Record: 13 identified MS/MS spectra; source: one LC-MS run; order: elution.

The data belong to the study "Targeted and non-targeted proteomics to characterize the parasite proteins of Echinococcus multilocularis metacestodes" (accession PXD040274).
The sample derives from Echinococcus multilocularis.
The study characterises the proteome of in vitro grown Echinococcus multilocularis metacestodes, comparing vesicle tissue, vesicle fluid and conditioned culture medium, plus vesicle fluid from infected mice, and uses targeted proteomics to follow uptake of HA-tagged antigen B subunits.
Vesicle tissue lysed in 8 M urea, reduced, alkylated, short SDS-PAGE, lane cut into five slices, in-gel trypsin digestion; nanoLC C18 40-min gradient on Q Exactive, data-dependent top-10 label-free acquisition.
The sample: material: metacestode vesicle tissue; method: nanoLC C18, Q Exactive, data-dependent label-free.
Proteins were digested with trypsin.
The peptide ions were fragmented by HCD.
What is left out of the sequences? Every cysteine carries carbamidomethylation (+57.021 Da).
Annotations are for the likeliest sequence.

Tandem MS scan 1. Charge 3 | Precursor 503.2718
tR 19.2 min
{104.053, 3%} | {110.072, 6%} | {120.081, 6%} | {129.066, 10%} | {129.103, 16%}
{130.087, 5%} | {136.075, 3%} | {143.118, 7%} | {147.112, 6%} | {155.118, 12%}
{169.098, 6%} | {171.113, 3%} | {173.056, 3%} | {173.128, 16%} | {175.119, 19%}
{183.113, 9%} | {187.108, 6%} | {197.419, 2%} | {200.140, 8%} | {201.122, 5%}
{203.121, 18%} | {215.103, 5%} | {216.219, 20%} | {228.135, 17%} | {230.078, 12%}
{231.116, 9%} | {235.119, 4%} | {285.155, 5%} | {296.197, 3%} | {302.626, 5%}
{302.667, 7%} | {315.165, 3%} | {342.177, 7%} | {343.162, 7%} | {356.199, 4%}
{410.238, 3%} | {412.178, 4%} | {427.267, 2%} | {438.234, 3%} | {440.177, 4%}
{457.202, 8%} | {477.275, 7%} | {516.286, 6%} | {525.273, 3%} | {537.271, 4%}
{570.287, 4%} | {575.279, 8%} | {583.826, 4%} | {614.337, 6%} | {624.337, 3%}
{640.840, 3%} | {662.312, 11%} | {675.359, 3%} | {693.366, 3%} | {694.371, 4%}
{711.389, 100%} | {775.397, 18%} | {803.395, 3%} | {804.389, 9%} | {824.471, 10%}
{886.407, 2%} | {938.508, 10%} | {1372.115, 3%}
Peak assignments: 175.119 y(1), 477.275 y(4), 614.337 y(5), 711.389 y(6), 356.199 y(6)++, 824.471 y(7), 938.508 y(8), 640.840 y(12)++, 129.066 b(2), 228.135 b(3), 343.162 b(4), 457.202 b(6), 570.287 b(7), 694.371 y(6)-NH3, 200.140 a(3), 315.165 a(4), 143.118 internal AV-CO, 171.113 internal AV, 173.056 internal DG, 187.108 internal VD-CO, 215.103 internal VD, 230.078 internal DGG, 235.119 internal PH, 285.155 internal GLN, 342.177 internal GGLN, 110.072 immonium H
Possible peptides: {"GAVDGGLNIPHSSKR": 0.99}
Calculated mass: 1506.7903 Da
Backbone bonds with an ion: 10 of 14
Precursor neutral mass: 1506.794 Da

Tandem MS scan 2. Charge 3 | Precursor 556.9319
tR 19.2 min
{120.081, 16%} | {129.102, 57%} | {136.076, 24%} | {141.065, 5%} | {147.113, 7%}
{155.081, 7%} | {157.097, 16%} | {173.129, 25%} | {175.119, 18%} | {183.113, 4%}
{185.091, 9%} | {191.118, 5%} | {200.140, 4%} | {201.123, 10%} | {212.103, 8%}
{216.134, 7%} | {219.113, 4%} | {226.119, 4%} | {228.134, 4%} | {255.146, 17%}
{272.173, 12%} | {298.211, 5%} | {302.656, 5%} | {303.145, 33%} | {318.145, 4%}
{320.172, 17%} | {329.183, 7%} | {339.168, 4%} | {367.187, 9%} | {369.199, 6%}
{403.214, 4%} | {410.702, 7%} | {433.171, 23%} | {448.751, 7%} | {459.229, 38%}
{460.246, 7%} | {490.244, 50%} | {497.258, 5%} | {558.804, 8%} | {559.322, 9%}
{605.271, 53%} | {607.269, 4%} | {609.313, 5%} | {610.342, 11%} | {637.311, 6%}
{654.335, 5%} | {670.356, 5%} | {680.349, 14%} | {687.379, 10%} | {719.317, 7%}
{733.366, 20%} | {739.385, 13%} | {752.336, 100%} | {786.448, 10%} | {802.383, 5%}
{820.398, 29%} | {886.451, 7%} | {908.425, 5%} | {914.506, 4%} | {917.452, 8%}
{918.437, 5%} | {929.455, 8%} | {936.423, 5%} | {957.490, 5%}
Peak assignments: 175.119 y(1), 272.173 y(2), 403.214 y(3), 490.244 y(4), 605.271 y(5), 733.366 y(6), 367.187 y(6)++, 820.398 y(7), 410.702 y(7)++, 917.452 y(8), 459.229 y(8)++, 320.172 b(2), 637.311 b(5), 752.336 b(6), 936.423 b(8), 255.146 y(2)-NH3, 802.383 y(7)-H2O, 609.313 a(5), 908.425 a(8), 155.081 internal PG, 157.097 internal PS-CO, 185.091 internal PS, 216.134 internal SK, 318.145 internal PGY, 433.171 internal PGYD, 136.076 immonium Y
Possible peptides: {"YRPGYDPSKDSMPR": 0.99}
Calculated mass: 1667.7726 Da
Backbone bonds with an ion: 10 of 13
Precursor neutral mass: 1667.774 Da
Probably co-isolated: SLQVQVQNAK, 2+, precursor 557.82. Ions: 147.113 y(1), 201.123 b(2), 329.183 b(3), 559.322 y(5), 687.379 y(6), 786.448 y(7), 914.506 y(8)

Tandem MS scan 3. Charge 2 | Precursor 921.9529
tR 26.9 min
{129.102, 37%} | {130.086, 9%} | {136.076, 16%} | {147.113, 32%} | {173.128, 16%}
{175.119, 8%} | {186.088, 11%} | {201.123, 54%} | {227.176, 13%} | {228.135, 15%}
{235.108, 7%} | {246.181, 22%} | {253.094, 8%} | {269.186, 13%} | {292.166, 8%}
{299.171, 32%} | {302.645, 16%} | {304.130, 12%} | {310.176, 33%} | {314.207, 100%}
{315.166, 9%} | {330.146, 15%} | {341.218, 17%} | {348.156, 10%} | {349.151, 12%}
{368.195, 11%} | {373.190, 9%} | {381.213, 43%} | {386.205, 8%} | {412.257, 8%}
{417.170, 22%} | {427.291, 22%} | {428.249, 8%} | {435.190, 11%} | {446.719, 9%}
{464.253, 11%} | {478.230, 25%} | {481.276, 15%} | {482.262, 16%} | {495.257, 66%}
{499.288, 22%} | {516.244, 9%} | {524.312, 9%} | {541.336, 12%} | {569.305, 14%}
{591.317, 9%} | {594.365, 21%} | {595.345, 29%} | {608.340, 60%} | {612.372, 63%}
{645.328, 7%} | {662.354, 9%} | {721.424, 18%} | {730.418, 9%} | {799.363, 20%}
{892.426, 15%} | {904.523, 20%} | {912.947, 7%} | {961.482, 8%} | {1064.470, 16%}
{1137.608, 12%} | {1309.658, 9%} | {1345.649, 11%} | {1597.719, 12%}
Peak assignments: 147.113 y(1), 246.181 y(2), 1137.608 y(10), 569.305 y(10)++, 1309.658 y(12), 348.156 b(3), 435.190 b(4), 961.482 b(9), 1345.649 b(13), 1597.719 b(15), 799.363 b(15)++, 129.102 y(1)-H2O, 130.086 y(1)-NH3, 330.146 b(3)-H2O, 417.170 b(4)-H2O, 516.244 b(5)-H2O, 912.947 precursor-H2O++
Possible peptides: {"(+42.01)-ASFSVGDVRPASEHDVK": 0.99}
Calculated mass: 1841.8908 Da
Backbone bonds with an ion: 8 of 16
Precursor neutral mass: 1841.891 Da

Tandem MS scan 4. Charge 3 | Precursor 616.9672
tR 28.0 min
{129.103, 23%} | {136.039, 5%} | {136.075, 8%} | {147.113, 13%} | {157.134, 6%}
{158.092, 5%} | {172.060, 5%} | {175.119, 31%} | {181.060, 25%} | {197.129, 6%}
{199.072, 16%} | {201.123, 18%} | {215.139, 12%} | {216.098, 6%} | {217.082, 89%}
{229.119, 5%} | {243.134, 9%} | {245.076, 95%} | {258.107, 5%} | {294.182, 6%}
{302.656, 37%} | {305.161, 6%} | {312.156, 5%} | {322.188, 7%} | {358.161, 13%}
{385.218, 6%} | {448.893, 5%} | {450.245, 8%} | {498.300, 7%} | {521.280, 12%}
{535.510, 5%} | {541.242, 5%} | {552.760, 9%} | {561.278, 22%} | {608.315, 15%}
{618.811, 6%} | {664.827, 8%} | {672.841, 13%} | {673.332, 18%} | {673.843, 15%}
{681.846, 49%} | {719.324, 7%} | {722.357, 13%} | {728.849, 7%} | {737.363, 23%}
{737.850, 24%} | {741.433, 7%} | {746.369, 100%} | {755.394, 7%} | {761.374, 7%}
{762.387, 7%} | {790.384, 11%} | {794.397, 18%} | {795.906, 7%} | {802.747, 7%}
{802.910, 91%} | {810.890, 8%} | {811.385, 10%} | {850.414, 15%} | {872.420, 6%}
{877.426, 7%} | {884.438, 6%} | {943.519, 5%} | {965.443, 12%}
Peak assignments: 175.119 y(1), 322.188 y(2), 450.245 y(3), 521.280 y(4), 608.315 y(5), 722.357 y(6), 850.414 y(7), 965.443 y(8), 561.278 y(9)++, 681.846 y(11)++, 746.369 y(12)++, 802.910 y(13)++, 245.076 b(2), 358.161 b(3), 884.438 b(7), 158.092 y(1)-NH3, 305.161 y(2)-NH3, 552.760 y(9)-NH3++, 672.841 y(11)-H2O++, 673.332 y(11)-NH3++, 737.363 y(12)-H2O++, 737.850 y(12)-NH3++, 794.397 y(13)-NH3++, 217.082 a(2), 215.139 internal EL-CO, 243.134 internal EL, 258.107 internal EQ, 385.218 internal LRD
Possible peptides: {"DELEQLRDQNSAQFR": 0.99}
Calculated mass: 1847.8762 Da
Backbone bonds with an ion: 12 of 14
Precursor neutral mass: 1847.880 Da

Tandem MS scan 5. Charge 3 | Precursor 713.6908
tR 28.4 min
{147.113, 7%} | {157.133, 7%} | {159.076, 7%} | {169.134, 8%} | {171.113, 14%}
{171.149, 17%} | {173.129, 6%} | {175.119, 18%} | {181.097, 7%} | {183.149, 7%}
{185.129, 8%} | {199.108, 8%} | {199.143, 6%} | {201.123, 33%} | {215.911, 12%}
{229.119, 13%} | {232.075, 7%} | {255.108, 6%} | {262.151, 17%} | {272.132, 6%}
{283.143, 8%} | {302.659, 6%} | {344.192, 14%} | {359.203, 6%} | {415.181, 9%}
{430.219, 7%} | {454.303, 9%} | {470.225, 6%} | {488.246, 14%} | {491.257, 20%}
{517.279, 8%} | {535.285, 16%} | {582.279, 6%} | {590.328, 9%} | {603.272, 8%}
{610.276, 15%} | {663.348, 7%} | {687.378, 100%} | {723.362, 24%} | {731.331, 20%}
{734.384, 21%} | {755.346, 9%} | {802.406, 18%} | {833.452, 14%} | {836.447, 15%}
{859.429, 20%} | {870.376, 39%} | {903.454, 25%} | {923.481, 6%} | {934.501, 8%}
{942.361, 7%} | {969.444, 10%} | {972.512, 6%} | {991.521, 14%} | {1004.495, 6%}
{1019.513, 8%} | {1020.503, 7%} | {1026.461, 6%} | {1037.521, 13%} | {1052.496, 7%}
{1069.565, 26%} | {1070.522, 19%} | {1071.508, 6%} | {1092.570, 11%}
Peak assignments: 175.119 y(1), 359.203 y(3), 488.246 y(4), 603.272 y(5), 731.331 y(6), 859.429 y(7), 430.219 y(7)++, 972.512 y(8), 1069.565 y(9), 535.285 y(9)++, 272.132 b(2), 755.346 b(6), 870.376 b(7), 969.444 b(8), 255.108 b(2)-NH3
Possible peptides: {"DRPEWADVTPLKQDESPR": 0.99}
Calculated mass: 2138.0392 Da
Backbone bonds with an ion: 12 of 17
Precursor neutral mass: 2138.051 Da

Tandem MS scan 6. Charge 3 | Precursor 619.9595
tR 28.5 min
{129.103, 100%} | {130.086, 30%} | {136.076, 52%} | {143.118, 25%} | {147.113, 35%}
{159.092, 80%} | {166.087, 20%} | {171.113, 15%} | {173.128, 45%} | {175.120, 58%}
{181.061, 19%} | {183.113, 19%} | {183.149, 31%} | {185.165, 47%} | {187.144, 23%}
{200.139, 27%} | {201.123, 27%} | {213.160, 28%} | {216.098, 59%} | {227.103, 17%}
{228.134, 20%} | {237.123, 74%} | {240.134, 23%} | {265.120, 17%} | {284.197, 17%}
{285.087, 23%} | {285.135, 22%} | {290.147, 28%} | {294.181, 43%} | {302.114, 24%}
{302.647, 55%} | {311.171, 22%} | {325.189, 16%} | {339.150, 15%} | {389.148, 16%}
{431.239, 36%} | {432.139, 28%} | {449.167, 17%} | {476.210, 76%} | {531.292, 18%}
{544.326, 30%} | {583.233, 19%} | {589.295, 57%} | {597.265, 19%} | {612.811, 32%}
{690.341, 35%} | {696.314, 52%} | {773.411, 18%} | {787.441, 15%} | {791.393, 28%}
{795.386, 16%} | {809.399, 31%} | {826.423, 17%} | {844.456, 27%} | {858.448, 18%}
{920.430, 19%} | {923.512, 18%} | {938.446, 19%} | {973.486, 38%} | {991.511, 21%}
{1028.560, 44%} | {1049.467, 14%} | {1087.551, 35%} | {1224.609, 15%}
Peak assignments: 175.120 y(1), 290.147 y(2), 476.210 y(4), 589.295 y(5), 690.341 y(6), 791.393 y(7), 920.430 y(8), 1049.467 y(9), 171.113 b(2), 583.233 b(5), 696.314 b(6), 809.399 b(7), 938.446 b(8), 143.118 a(2), 389.148 internal CDL
Possible peptides: {"LGHCDLIEETTIGEDR": 0.99}
Calculated mass: 1856.8574 Da
Backbone bonds with an ion: 11 of 15
Precursor neutral mass: 1856.857 Da
Probably co-isolated: IVAVNAEHFLK, 2+, precursor 620.86. Ions: 147.113 y(1), 213.160 b(2), 284.197 b(3), 544.326 y(4), 858.448 y(7), 1028.560 y(9)

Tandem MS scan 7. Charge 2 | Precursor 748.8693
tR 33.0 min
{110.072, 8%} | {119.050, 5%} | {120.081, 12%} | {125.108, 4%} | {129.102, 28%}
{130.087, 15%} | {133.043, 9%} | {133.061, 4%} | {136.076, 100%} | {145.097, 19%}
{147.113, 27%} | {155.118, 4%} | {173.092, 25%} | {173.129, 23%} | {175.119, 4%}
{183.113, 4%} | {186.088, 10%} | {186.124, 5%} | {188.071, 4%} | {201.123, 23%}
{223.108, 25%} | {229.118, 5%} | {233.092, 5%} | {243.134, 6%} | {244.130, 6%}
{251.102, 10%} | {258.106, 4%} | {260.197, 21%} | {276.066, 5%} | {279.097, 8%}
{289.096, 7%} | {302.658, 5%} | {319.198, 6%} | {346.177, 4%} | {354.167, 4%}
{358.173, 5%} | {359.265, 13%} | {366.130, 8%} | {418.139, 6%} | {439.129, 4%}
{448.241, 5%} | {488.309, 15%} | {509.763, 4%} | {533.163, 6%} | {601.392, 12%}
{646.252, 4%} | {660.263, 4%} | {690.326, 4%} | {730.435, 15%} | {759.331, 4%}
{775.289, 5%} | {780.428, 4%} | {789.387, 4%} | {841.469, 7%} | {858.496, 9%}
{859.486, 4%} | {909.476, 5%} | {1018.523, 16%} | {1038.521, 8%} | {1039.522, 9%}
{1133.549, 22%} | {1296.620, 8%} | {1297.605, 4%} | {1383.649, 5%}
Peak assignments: 147.113 y(1), 260.197 y(2), 359.265 y(3), 488.309 y(4), 601.392 y(5), 730.435 y(6), 858.496 y(7), 1018.523 y(8), 509.763 y(8)++, 1133.549 y(9), 1296.620 y(10), 1383.649 y(11), 201.123 b(2), 129.102 y(1)-H2O, 130.087 y(1)-NH3, 841.469 y(7)-NH3, 183.113 b(2)-H2O, 346.177 b(3)-H2O, 173.129 a(2), 223.108 internal SY-CO, 229.118 internal EV, 233.092 internal SY-H2O, 243.134 internal EL, 251.102 internal SY, 258.106 internal QE, 276.066 internal DC, 279.097 internal YD, 289.096 internal CQ, 366.130 internal SYD, 418.139 internal CQE, 439.129 internal YDC, 533.163 internal DCQE, 133.043 immonium C(cam), 136.076 immonium Y
Possible peptides: {"LSYDCQELEVLK": 0.99}
Calculated mass: 1495.7228 Da
Backbone bonds with an ion: 11 of 11
Precursor neutral mass: 1495.724 Da

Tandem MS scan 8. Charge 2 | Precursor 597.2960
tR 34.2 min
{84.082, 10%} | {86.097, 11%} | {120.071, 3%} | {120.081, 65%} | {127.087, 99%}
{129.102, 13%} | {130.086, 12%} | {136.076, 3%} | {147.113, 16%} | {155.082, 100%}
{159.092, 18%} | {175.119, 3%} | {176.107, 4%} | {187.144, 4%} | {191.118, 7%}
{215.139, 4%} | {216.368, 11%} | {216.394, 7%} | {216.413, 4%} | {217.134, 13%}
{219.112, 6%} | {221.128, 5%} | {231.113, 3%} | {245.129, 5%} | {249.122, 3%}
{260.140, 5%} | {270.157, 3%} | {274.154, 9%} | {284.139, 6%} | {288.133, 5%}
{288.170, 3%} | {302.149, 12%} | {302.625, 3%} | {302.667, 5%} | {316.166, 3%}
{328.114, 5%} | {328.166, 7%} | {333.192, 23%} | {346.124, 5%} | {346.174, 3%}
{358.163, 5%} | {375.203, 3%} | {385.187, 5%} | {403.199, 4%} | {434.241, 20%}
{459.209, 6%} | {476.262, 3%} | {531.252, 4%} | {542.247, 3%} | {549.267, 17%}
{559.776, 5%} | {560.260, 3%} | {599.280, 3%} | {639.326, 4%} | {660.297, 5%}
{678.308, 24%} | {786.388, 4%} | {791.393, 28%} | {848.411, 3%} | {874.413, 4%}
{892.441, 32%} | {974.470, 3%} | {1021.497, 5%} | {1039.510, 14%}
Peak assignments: 147.113 y(1), 333.192 y(2), 434.241 y(3), 549.267 y(4), 678.308 y(5), 791.393 y(6), 892.441 y(7), 1039.510 y(8), 155.082 b(2), 302.149 b(3), 403.199 b(4), 129.102 y(1)-H2O, 130.086 y(1)-NH3, 316.166 y(2)-NH3, 531.252 y(4)-H2O, 660.297 y(5)-H2O, 1021.497 y(8)-H2O, 559.776 y(9)-H2O++, 284.139 b(3)-H2O, 385.187 b(4)-H2O, 127.087 a(2), 274.154 a(3), 375.203 a(4), 187.144 internal TL-CO, 215.139 internal TL, 217.134 internal PF-CO, 221.128 internal FT-CO, 231.113 internal FT-H2O, 245.129 internal PF, 249.122 internal FT, 260.140 internal TW-CO, 288.133 internal TW, 328.114 internal EDT-H2O, 328.166 internal PFT-H2O, 346.124 internal EDT, 346.174 internal PFT, 358.163 internal LED, 459.209 internal TLED, 84.082 immonium K-NH3, 86.097 immonium L/I, 120.081 immonium F, 159.092 immonium W
Possible peptides: {"GPFTLEDTWK": 0.99}
Calculated mass: 1192.5764 Da
Backbone bonds with an ion: 8 of 9
Precursor neutral mass: 1192.577 Da
Probably co-isolated: FASTFYGPFR, 2+, precursor 596.79. Ions: 175.119 y(1), 219.112 b(2), 476.262 y(4), 639.326 y(5), 786.388 y(6), 974.470 y(8)

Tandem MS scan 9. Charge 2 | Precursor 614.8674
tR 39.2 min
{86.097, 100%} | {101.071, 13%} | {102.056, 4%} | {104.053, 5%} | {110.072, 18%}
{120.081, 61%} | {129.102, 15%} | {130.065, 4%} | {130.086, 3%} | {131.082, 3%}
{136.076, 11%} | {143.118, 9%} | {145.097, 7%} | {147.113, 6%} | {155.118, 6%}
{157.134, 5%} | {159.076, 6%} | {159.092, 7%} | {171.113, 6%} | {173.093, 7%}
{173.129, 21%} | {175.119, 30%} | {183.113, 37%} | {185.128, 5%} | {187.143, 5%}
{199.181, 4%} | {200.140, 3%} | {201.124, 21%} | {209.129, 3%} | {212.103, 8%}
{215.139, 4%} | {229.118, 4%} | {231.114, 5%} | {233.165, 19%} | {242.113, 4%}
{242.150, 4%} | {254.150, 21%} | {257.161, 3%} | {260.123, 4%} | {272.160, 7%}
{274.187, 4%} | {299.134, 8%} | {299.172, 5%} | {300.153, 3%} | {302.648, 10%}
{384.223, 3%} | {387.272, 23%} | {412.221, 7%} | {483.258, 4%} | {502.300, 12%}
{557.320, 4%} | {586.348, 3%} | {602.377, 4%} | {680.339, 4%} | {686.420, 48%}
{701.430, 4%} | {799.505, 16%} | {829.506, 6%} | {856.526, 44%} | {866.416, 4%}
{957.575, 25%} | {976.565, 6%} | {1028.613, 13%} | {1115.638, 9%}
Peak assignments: 175.119 y(1), 274.187 y(2), 387.272 y(3), 502.300 y(4), 686.420 y(6), 799.505 y(7), 856.526 y(8), 957.575 y(9), 1028.613 y(10), 1115.638 y(11), 201.124 b(2), 272.160 b(3), 257.161 y(2)-NH3, 183.113 b(2)-H2O, 254.150 b(3)-H2O, 412.221 b(5)-H2O, 173.129 a(2), 131.082 internal SA-CO, 143.118 internal GL-CO, 145.097 internal AT-CO, 157.134 internal LA-CO, 159.076 internal SA, 171.113 internal GL, 173.093 internal AT, 185.128 internal LA, 229.118 internal LD, 242.113 internal SAT-H2O, 242.150 internal GLA, 260.123 internal SAT, 300.153 internal ALD, 86.097 immonium L/I
Possible peptides: {"LSATGLALDLVR": 0.99}
Calculated mass: 1227.7187 Da
Backbone bonds with an ion: 10 of 11
Precursor neutral mass: 1227.720 Da

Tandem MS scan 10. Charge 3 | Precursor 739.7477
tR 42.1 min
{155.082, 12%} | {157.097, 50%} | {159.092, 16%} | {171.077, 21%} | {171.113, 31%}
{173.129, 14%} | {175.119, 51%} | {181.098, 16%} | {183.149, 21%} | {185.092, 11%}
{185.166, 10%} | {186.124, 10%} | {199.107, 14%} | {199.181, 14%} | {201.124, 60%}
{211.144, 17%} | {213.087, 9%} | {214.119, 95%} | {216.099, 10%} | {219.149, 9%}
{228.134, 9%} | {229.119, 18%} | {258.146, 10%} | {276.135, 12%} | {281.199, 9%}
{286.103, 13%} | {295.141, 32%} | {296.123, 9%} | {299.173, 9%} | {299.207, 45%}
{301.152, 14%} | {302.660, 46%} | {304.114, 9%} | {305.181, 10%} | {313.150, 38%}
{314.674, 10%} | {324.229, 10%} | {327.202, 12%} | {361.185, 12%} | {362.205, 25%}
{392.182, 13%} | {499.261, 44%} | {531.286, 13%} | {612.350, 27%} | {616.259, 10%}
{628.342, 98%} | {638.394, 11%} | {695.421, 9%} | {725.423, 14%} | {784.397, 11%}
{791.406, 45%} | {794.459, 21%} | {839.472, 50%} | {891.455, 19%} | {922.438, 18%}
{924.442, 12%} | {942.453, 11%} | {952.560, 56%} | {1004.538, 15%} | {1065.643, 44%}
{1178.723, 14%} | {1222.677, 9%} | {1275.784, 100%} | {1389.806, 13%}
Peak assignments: 305.181 y(3), 362.205 y(4), 499.261 y(5), 612.350 y(6), 725.423 y(7), 839.472 y(8), 952.560 y(9), 1065.643 y(10), 1178.723 y(11), 1275.784 y(12), 638.394 y(12)++, 1389.806 y(13), 695.421 y(13)++, 794.459 y(15)++, 157.097 b(2), 214.119 b(3), 327.202 b(4), 942.453 b(10), 201.124 y(2)-NH3, 924.442 b(10)-H2O, 186.124 a(3), 299.207 a(4), 171.113 internal GI, 181.098 internal PT-H2O, 183.149 internal PL-CO, 185.092 internal DP-CO, 199.107 internal PT, 211.144 internal PL, 213.087 internal DP, 216.099 internal TN, 228.134 internal IN, 258.146 internal GIS, 286.103 internal STD-H2O, 295.141 internal PTN-H2O, 304.114 internal STD, 313.150 internal PTN, 324.229 internal PLL
Possible peptides: {"GVGISTDPTNPLLINILHGSAK": 0.99}
Calculated mass: 2216.2165 Da
Backbone bonds with an ion: 15 of 21
Precursor neutral mass: 2216.221 Da
Probably co-isolated: DLYSNVVLSGGSTMYPGIADR, 3+, precursor 739.03. Ions: 175.119 y(1), 229.119 b(2), 361.185 y(3), 392.182 b(3), 531.286 y(5), 628.342 y(6), 791.406 y(7)

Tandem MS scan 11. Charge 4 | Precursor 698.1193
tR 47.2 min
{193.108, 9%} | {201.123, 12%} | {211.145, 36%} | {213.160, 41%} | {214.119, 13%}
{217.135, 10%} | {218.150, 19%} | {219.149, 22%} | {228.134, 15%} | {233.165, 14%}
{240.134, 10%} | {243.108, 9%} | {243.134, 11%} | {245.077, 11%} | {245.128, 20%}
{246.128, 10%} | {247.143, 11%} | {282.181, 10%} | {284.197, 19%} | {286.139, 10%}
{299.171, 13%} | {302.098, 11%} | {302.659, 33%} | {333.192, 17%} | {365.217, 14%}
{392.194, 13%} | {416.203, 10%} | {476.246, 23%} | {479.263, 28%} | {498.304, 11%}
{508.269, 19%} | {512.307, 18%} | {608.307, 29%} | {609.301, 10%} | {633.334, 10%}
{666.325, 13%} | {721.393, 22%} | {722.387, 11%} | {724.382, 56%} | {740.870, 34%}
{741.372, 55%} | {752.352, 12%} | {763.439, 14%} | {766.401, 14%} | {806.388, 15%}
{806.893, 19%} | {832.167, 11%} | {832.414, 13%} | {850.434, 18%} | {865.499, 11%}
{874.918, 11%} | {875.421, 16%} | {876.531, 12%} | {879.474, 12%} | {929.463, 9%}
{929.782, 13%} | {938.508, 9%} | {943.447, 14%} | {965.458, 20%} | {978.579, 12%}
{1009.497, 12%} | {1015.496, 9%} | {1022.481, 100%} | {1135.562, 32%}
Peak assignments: 218.150 y(2), 365.217 y(3), 479.263 y(4), 240.134 y(4)++, 608.307 y(5), 721.393 y(6), 850.434 y(7), 965.458 y(8), 1022.481 y(9), 1135.562 y(10), 211.145 b(2), 876.531 b(8), 512.307 b(9)++, 201.123 y(2)-NH3, 832.414 y(7)-H2O, 874.918 y(16)-H2O++, 875.421 y(16)-NH3++, 284.197 internal LLG, 286.139 internal LGD, 302.098 internal GDE
Possible peptides: {"IPPKVNQVFIGSTCLLGDELENFAK": 0.99}
Calculated mass: 2788.4470 Da
Backbone bonds with an ion: 12 of 24
Precursor neutral mass: 2788.448 Da

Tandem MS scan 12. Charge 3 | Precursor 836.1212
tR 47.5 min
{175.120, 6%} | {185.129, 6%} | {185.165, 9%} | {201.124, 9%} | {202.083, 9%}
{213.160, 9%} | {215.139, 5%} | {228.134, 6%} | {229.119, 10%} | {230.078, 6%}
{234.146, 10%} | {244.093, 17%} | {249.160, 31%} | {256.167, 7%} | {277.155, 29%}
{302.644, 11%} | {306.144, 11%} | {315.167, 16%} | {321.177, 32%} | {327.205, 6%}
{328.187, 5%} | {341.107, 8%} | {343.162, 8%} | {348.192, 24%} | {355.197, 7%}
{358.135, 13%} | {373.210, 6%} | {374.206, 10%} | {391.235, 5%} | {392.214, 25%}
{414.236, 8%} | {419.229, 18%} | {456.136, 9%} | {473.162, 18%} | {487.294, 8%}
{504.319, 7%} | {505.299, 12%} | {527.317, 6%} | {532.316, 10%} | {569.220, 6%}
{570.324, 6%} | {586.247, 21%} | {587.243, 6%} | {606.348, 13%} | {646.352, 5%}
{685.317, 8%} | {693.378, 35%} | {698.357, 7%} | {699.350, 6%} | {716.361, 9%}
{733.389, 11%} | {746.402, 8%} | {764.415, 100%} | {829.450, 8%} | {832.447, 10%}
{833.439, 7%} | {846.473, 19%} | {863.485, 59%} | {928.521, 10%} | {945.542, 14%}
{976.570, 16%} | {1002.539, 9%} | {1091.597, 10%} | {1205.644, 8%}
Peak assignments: 234.146 y(2), 321.177 y(3), 392.214 y(4), 505.299 y(5), 606.348 y(6), 693.378 y(7), 764.415 y(8), 863.485 y(9), 976.570 y(10), 1091.597 y(11), 1205.644 y(12), 277.155 b(2), 348.192 b(3), 419.229 b(4), 532.316 b(5), 733.389 b(7), 846.473 b(8), 945.542 b(9), 374.206 y(4)-H2O, 746.402 y(8)-H2O, 716.361 b(7)-NH3, 829.450 b(8)-NH3, 928.521 b(9)-NH3, 249.160 a(2), 391.235 a(4), 504.319 a(5), 185.129 internal AL, 185.165 internal LV-CO, 201.124 internal LS, 202.083 internal SN, 213.160 internal LV, 215.139 internal TL, 228.134 internal NL, 229.119 internal LD, 230.078 internal ND, 244.093 internal DQ, 256.167 internal AAL, 306.144 internal YAA, 315.167 internal LSN, 327.205 internal NLV, 328.187 internal VLD, 343.162 internal NDL, 358.135 internal DQN, 373.210 internal ASTL, 414.236 internal SNLV, 473.162 internal DQND
Possible peptides: {"LYAALSNLVLDQNDLVASTLASSK": 0.99}
Calculated mass: 2505.3326 Da
Backbone bonds with an ion: 18 of 23
Precursor neutral mass: 2505.342 Da

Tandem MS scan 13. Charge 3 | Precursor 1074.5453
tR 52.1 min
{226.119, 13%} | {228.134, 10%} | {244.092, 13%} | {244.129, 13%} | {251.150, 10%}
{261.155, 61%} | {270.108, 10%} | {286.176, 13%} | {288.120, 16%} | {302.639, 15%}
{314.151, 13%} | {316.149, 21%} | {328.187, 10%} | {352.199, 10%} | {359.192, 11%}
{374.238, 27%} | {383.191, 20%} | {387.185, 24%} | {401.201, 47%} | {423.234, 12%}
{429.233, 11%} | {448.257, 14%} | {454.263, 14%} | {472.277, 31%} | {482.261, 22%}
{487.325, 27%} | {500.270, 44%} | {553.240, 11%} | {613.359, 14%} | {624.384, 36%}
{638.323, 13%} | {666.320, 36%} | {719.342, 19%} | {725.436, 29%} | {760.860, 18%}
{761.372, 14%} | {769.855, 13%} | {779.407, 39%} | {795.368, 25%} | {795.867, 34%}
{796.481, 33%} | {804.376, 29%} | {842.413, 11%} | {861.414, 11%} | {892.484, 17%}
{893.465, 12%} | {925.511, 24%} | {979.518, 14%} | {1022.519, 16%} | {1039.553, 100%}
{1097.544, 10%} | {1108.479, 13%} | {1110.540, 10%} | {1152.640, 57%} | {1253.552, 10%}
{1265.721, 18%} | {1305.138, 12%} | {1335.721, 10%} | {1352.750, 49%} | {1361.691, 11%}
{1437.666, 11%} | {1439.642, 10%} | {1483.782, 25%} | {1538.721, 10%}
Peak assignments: 261.155 y(2), 374.238 y(3), 487.325 y(4), 624.384 y(5), 725.436 y(6), 796.481 y(7), 925.511 y(8), 1039.553 y(9), 1152.640 y(10), 1265.721 y(11), 1352.750 y(12), 1483.782 y(13), 1305.138 y(23)++, 1361.691 y(24)++, 286.176 b(3), 401.201 b(4), 500.270 b(5), 613.359 b(6), 842.413 b(8), 1437.666 b(13), 719.342 b(13)++, 1538.721 b(14), 769.855 b(14)++, 244.129 y(2)-NH3, 1022.519 y(9)-NH3, 1335.721 y(12)-NH3, 383.191 b(4)-H2O, 482.261 b(5)-H2O, 1097.544 b(10)-H2O, 760.860 b(14)-H2O++, 804.376 b(15)-H2O++, 861.414 b(16)-NH3++, 472.277 a(5), 228.134 internal LN, 244.092 internal NE, 251.150 internal HL, 270.108 internal ATD-H2O, 288.120 internal ATD, 316.149 internal TDV, 328.187 internal DVL, 352.199 internal THL, 387.185 internal ATDV, 423.234 internal ATHL, 429.233 internal TDVL
Possible peptides: {"LATDVLNDWSHNATSLMSLINEATHLINK": 0.99}
Calculated mass: 3220.6187 Da
Backbone bonds with an ion: 19 of 28
Precursor neutral mass: 3220.614 Da